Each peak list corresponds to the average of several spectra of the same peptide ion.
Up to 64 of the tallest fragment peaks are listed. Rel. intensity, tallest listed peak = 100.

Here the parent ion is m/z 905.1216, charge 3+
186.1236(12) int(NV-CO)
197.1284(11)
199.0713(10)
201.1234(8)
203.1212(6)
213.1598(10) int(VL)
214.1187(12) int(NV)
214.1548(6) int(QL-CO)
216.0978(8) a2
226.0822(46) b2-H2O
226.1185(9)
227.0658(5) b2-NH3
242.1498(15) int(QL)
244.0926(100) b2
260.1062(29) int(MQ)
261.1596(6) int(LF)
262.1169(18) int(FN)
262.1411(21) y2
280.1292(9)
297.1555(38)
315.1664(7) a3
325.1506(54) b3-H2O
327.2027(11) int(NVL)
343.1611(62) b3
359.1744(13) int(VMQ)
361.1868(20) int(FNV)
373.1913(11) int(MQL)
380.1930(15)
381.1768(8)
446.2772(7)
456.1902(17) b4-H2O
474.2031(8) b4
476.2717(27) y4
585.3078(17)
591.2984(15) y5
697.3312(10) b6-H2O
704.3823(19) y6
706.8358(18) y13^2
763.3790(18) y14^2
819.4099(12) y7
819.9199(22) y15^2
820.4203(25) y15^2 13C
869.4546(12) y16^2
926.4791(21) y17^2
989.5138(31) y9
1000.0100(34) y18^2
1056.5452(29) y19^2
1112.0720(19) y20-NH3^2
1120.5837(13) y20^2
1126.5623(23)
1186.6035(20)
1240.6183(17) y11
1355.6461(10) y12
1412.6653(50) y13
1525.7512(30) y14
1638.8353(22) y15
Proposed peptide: ENVMQLFNVLLGDNHGLDIDTLDK (prob. 0.99)
Modifications: none
Chemical formula: C118H189N31O40S

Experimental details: The sample under study is from Escherichia coli. The technique used to fragment the peptides was HCD.